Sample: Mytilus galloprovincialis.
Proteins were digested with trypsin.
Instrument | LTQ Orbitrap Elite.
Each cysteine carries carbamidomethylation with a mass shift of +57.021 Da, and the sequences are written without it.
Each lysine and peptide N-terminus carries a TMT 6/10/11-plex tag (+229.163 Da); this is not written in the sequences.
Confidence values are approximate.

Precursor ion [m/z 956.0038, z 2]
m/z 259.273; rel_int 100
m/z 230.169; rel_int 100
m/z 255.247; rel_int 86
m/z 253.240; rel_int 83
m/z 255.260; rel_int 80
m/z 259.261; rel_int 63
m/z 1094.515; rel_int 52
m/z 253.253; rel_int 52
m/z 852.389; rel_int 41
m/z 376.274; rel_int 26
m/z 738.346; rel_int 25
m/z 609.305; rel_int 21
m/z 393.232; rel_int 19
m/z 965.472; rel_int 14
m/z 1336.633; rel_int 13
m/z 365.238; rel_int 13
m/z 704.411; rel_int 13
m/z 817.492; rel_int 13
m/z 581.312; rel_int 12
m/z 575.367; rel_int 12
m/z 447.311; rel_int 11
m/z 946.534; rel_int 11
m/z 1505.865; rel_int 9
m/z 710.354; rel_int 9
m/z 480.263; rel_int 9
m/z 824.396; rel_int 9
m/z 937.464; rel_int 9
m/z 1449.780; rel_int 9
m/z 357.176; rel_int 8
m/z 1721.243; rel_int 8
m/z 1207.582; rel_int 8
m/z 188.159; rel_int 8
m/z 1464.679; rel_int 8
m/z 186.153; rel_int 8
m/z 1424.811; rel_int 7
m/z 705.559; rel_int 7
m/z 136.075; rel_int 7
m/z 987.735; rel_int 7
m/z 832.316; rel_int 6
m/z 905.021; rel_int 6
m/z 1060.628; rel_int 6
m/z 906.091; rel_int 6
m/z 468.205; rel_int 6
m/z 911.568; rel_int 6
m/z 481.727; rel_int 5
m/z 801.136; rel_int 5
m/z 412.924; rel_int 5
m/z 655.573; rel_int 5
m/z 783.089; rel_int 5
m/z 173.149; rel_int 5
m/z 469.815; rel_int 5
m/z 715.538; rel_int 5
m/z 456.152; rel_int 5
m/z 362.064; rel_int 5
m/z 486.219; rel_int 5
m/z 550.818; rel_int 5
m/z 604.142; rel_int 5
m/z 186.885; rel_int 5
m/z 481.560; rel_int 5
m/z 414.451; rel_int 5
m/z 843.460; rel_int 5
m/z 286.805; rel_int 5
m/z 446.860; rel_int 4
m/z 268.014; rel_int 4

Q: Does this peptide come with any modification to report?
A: None to report.

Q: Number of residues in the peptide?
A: 12 residues in total.

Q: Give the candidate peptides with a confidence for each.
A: YSEENLEIEQAK [very high]

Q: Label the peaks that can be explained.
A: 136.08 imm(Y), 230.17 intact tag, 357.18 internal-ENL, 365.24 a1, 376.27 y1, 393.23 b1, 447.31 y2, 480.26 b2, 486.22 internal-EENL, 575.37 y3, 581.31 a3, 609.31 b3, 704.41 y4, 710.35 a4, 738.35 b4, 817.49 y5, 824.40 a5, 852.39 b5, 946.53 y6, 965.47 b6, 1094.52 b7, 1336.63 b9